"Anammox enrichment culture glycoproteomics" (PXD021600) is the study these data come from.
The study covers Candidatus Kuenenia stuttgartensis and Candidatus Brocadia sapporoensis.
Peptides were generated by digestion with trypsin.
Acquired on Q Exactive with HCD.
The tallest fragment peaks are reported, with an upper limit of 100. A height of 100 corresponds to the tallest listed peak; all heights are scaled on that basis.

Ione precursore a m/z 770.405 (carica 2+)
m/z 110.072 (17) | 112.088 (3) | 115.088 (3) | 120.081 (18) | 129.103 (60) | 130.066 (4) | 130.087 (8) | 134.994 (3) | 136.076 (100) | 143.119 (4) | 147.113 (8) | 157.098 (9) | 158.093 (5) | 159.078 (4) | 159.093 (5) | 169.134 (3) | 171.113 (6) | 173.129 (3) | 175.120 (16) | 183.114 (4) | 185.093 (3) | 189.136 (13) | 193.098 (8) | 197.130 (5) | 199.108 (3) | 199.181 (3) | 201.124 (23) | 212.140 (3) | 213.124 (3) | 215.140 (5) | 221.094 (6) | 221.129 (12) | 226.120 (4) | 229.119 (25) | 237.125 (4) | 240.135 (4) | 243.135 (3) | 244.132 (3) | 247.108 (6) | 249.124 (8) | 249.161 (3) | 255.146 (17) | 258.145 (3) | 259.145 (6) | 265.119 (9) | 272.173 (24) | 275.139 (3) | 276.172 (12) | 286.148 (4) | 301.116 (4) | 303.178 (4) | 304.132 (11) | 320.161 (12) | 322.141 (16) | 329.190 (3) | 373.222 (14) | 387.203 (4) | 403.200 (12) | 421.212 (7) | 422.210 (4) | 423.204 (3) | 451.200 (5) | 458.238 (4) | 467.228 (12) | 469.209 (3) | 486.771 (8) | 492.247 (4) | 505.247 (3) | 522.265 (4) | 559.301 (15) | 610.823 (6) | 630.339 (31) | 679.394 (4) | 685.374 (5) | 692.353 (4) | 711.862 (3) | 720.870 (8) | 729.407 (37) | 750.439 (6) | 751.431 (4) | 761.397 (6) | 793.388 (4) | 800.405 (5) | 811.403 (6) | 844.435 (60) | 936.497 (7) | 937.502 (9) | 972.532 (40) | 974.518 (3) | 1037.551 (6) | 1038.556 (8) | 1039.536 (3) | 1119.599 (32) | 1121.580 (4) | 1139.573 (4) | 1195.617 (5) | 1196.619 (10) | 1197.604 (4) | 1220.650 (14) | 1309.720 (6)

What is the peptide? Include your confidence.
VGYTFKDVAWTPR (very strong)

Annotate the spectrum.
y1 175.120, y2 272.173, y3 373.222, y4 559.301, y5 630.339, y6 729.407, y7 844.435, y8 972.532, y8 2+ 486.771, y9 1119.599, y10 1220.650, y10 2+ 610.823, y11 2+ 692.353, y12 2+ 720.870, b2 157.098, b3 320.161, b4 421.212, b7 811.403, y1-NH3 158.093, y2-NH3 255.146, y12-H2O 2+ 711.862, b4-H2O 403.200, b7-H2O 793.388, a2 129.103, precursor-H2O 2+ 761.397, internal VA-CO 143.119, internal VA 171.113, internal GY-CO 193.098, internal TP 199.108, internal GY 221.094, internal TF-CO 221.129, internal YT-CO 237.125, internal KD 244.132, internal YT-H2O 247.108, internal TF 249.124, internal YT 265.119, internal FK 276.172, internal GYT-H2O 304.132, internal GYT 322.141, internal GYTF 469.209, internal TFKD 492.247, Imm-R-NH3 112.088, Imm-F 120.081, Imm-Y 136.076, Imm-W 159.093

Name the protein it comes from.
Putative outer membrane protein (OMP) (KSMBR1_1628, Q1PZX1, Kuenenia stuttgartiensis), residues 392 to 404 (shared; other genes: 1).